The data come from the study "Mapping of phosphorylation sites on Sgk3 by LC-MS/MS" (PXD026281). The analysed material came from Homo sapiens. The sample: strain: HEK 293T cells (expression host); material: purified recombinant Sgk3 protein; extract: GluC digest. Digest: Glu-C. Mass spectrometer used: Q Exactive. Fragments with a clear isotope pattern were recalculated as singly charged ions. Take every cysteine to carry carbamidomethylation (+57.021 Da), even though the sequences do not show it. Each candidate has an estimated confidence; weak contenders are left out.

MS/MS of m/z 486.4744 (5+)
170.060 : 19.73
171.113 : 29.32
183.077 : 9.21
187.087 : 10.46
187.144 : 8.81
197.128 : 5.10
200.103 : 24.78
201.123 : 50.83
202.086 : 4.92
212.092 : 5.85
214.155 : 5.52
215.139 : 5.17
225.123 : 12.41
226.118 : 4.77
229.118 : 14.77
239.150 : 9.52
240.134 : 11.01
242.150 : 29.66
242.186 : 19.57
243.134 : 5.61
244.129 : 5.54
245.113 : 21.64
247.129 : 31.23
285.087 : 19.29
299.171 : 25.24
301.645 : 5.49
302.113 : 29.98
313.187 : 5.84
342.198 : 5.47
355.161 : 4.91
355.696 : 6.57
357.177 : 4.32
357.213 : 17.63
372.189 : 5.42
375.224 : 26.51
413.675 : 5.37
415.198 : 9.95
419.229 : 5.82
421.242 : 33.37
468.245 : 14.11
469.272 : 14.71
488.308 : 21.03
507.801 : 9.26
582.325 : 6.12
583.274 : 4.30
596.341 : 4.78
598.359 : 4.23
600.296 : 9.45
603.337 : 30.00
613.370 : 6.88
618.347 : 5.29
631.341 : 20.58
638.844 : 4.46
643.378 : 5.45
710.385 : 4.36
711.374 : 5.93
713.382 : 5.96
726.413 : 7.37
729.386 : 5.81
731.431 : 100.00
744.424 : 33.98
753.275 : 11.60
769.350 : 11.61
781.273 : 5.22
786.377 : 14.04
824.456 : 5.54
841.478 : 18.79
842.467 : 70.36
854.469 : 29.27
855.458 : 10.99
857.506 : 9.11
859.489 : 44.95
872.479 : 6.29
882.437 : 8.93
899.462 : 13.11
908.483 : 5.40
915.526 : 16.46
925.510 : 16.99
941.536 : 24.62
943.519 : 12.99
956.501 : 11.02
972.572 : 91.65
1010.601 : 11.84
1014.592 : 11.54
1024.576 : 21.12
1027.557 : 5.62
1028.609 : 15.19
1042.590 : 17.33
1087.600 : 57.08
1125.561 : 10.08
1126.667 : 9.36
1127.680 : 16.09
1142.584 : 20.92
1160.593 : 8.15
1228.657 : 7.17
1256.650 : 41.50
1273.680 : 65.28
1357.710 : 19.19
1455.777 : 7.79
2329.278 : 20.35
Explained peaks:
- 247.129: y2 +DL
- 375.224: y3 +K
- 488.308: y4 +L
- 603.337: y5 +D
- 731.431: y6 +K
- 859.489: y7 +Q
- 972.572: y8 +I
- 1087.600: y9 +D
- 1273.680: y10 +W
- 2329.278: y20
- 171.113: b2 +VA
- 299.171: b3 +Q
- 941.536: b9
- 1042.590: b10 +T
- 229.118: y2-H2O
- 357.213: y3-H2O
- 841.478: y7-H2O
- 842.467: y7-NH3
- 421.242: y7-H2O++
- 1256.650: y10-NH3
- 1024.576: b10-H2O
- 1014.592: a10
- 187.144: int. TL-CO
- 197.128: int. TL-H2O
- 200.103: int. AQ
- 214.155: int. QL-CO
- 215.139: int. TL
- 242.150: int. QL
- 242.186: int. LK
- 244.129: int. KD
- 302.113: int. WD
- 313.187: int. AQL
- 357.177: int. DIQ
- 372.189: int. QKD
- 415.198: int. LWD
Hits:
1. VAQLKKSADTLWDIQKDLKDL: secure, 99%
Theoretical neutral mass: 2427.3373 Da; Precursor error: -0.7 ppm; Explained intensity: 58%; Bonds covered: 14 of 20; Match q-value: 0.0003; Protein: L-lactate dehydrogenase B chain (LDHB, P07195); Observed mass: 2427.336 Da; Order taken from the database: L4-D9, D20-L21